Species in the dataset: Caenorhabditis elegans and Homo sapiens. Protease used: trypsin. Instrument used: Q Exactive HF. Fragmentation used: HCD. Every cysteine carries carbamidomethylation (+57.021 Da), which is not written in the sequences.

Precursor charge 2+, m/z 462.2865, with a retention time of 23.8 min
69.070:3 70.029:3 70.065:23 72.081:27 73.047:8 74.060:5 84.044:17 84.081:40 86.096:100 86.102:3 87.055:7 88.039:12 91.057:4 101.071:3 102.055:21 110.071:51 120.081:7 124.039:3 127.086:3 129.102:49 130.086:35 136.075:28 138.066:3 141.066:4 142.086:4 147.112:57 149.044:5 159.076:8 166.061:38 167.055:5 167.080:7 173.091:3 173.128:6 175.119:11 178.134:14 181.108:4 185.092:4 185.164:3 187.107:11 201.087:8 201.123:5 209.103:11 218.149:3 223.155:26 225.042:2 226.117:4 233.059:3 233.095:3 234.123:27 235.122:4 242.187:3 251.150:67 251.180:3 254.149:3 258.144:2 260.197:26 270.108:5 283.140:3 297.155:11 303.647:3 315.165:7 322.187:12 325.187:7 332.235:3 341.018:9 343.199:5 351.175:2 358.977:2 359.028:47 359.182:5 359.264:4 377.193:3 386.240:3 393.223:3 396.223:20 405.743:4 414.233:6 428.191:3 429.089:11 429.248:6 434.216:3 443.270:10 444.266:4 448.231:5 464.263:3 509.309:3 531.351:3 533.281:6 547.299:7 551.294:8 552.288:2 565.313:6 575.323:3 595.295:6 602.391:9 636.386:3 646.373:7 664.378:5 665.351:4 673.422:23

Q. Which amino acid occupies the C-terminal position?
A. Lysine, symbol K.

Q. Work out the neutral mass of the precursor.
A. Neutral mass = 2 × (m/z − 1.00728) = 922.558 Da.

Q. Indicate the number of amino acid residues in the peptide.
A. Its length is 9 residues.

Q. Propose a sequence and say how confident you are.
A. LHAAATVIK, 0.99

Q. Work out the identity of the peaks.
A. 86.10 = immonium L/I; 251.15 = b2; 147.11 = y1; 110.07 = immonium H; 129.10 = y1-18; 84.08 = immonium K-17; 130.09 = y1-17; 72.08 = immonium V; 260.20 = y2; 223.16 = a2; 673.42 = y7; 322.19 = b3; 209.10 = internal HA; 602.39 = y6; 646.37 = b7-18; 547.30 = b6-18; 315.17 = internal AAAT; 173.13 = internal TV-28; 565.31 = b6; 664.38 = b7; 74.06 = immonium T; 201.12 = internal TV; 343.20 = internal AATV; 359.26 = y3; 405.74 = y8(2+); 181.11 = internal HA-28; 393.22 = b4; 173.09 = internal AT; 242.19 = y2-18; 464.26 = b5; 531.35 = y5; 636.39 = a7; 351.18 = internal HAAA